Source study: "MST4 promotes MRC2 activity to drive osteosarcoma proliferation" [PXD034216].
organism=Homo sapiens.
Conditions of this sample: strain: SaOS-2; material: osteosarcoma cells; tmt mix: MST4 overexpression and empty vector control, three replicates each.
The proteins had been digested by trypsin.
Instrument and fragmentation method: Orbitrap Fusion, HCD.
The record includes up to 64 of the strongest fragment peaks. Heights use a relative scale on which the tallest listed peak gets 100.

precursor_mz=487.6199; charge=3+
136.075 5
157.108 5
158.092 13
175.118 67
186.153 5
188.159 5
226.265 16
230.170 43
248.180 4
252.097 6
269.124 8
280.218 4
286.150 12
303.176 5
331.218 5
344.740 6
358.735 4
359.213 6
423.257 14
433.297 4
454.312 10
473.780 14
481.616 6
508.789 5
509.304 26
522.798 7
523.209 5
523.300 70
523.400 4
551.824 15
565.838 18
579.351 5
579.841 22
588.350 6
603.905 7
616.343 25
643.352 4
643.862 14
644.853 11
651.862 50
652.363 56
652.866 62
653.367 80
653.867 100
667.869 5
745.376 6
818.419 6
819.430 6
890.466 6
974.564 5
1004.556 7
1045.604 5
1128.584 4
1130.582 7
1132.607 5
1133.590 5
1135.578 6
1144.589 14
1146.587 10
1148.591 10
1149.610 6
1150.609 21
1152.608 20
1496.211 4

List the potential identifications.
[TMT6plex]-EK[TMT6plex]EEAIQR
Match confidence: high
Runners-up: none in contention

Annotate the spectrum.
y1-H2O = 157.108, y1-NH3 = 158.092, y1 = 175.118, cleaved tag = 230.170, y2-NH3 = 286.150, y2 = 303.176, a1 = 331.218, b2^2 = 358.735, b1 = 359.213, b3^2 = 423.257, precursor-H2O^3 = 481.616, b5^2 = 523.300, y7^2 = 551.824, b6^2 = 579.841, y5 = 616.343, b7^2 = 643.862, y6 = 745.376, b4 = 974.564, b5 = 1045.604